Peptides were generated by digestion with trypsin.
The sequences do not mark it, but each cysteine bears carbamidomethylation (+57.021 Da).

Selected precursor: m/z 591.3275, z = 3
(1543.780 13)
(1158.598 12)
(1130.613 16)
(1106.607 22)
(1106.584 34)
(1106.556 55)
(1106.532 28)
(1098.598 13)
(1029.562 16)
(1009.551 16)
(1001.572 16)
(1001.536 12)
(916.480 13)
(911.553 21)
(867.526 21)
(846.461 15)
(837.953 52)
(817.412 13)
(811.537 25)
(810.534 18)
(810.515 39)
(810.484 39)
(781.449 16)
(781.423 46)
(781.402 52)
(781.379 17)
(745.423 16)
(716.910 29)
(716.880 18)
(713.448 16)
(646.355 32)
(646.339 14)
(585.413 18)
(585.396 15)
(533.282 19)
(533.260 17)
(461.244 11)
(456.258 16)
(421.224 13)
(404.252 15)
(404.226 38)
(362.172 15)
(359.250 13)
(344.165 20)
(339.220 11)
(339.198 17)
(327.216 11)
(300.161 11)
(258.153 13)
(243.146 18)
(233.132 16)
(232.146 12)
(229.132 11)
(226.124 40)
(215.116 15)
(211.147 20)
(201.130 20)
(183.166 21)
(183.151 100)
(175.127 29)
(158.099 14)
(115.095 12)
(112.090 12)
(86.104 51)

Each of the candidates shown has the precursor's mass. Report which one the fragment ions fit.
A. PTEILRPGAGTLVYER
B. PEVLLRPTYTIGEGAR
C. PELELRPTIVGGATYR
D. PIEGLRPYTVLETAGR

D. In terms of matched b and y ions, the counts are 2 for A, 1 for B, 2 for C and 12 for D.

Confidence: 99%
What each peak is: imm R-NH3 (112.090), a2 (183.151), b2 (211.147), y2-NH3 (215.116), y2 (232.146), internal IEG (300.161), internal GLR (327.216), internal PYT-H2O (344.165), internal PYT (362.172), y4 (404.226), internal EGLR (456.258), internal PYTV (461.244), y5 (533.260), y6 (646.355), y13²⁺ (716.910), y7 (745.423), y14²⁺ (781.423), y15²⁺ (837.953), y8 (846.461), y9 (1009.551), y10 (1106.584), y14-H2O (1543.780)